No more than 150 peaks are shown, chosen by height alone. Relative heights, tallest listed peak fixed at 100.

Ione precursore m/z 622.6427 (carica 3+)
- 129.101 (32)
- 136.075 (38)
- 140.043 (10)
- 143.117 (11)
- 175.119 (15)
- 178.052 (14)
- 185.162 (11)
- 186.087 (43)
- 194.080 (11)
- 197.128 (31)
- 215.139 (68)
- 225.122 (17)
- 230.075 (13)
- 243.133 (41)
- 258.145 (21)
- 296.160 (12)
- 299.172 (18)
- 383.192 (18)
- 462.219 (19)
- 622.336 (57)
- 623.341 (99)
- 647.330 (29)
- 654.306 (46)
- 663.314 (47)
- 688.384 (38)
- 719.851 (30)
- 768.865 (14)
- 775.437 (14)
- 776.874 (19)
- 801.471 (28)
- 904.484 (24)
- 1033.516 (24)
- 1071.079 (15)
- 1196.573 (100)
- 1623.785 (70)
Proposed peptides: {"ELANLEYEEKEEITR": 0.99}
Modified residues: none; Precursor error: +0.4 ppm; Explained intensity: 62%; Bond coverage: 10 of 14; Neutral mass: 1864.906 Da; Residues whose order the peaks leave open: E1-L2, E11-T14
Fragment annotation:
mz,ion
175.119,y1
647.330,y5
775.437,y6
904.484,y7
1033.516,y8
1196.573,y9
663.314,y10²⁺
719.851,y11²⁺
776.874,y12²⁺
1623.785,y13
243.133,b2
654.306,y10-H2O²⁺
225.122,b2-H2O
296.160,b3-H2O
215.139,a2
186.087,int. AN
258.145,int. EK
299.172,int. LAN
136.075,imm. Y

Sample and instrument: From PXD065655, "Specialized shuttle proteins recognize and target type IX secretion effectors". Source organism: Flavobacterium johnsoniae. Conditions of this sample: strain: CJ1827 (streptomycin-resistant derivative of ATCC 17061); material: cell lysate; medium: Casitone Yeast Extract (CYE); extract: anti-GFP co-immunoprecipitation after DSSO cross-linking. enzyme=trypsin. Data were collected on Q Exactive Plus. Fragment peaks have been charge-reduced to 1+ wherever their charge could be determined.